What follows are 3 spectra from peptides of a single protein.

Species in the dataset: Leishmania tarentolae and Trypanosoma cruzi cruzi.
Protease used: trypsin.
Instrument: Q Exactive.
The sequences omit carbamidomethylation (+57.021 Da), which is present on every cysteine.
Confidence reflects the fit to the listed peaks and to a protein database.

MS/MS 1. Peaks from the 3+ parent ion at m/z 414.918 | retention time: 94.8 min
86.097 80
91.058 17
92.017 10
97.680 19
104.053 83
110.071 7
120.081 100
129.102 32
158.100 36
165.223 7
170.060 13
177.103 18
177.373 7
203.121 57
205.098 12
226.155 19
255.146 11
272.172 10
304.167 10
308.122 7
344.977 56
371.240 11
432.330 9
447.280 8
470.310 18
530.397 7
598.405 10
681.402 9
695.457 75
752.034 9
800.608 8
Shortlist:
1. MVGFIPKVVPR (near certain)
Interpreted peaks: L/I immonium = 86.097, M immonium = 104.053, F immonium = 120.081, internal GF-CO = 177.103, a_2 = 203.121, internal GF = 205.098, internal PK = 226.155, y_2-NH3 = 255.146, y_2 = 272.172, internal VGF = 304.167, y_3 = 371.240, y_4 = 470.310, y_5 = 598.405, y_6 = 695.457

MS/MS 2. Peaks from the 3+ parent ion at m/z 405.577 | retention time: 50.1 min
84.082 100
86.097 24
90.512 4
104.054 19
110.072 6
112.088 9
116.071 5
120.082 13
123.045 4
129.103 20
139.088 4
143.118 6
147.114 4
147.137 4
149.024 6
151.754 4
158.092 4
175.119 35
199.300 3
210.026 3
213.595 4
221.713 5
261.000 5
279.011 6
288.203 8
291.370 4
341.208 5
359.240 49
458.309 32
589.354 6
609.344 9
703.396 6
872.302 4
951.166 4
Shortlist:
1. KIRNNMVALR (near certain)
Interpreted peaks: K-NH3 immonium = 84.082, L/I immonium = 86.097, M immonium = 104.054, R-NH3 immonium = 112.088, y_1-NH3 = 158.092, y_1 = 175.119, y_2 = 288.203, y_3 = 359.240, y_4 = 458.309, y_5 = 589.354, b_5-NH3 = 609.344, y_6 = 703.396

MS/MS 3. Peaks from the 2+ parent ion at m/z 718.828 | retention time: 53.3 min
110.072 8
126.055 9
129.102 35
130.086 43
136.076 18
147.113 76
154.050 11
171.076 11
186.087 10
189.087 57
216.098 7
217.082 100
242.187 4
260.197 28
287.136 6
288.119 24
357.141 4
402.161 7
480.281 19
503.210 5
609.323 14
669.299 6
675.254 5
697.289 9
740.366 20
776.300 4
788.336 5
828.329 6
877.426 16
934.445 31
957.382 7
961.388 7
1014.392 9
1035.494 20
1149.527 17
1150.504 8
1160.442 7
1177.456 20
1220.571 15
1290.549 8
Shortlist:
1. SEANTGHMEGYIK (near certain)
Interpreted peaks: H immonium = 110.072, y_1-H2O = 129.102, y_1-NH3 = 130.086, Y immonium = 136.076, y_1 = 147.113, internal AN = 186.087, a_2 = 189.087, internal NT = 216.098, b_2 = 217.082, y_2-H2O = 242.187, y_2 = 260.197, internal ANT = 287.136, b_3 = 288.119, b_4 = 402.161, y_4 = 480.281, b_5 = 503.210, y_5 = 609.323, a_7 = 669.299, b_7 = 697.289, y_6 = 740.366, b_8 = 828.329, y_7 = 877.426, y_8 = 934.445, b_10 = 1014.392, y_9 = 1035.494, y_10 = 1149.527, b_11 = 1177.456, y_11 = 1220.571, b_12 = 1290.549

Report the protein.
Uncharacterized protein (LtaPh_3427800, A0A640KTJ7, Leishmania tarentolae).

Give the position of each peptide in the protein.
MVGFIPKVVPR (22-32), KIRNNMVALR (33-42), SEANTGHMEGYIK (43-55).

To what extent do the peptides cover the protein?
29% (34 of 118 residues).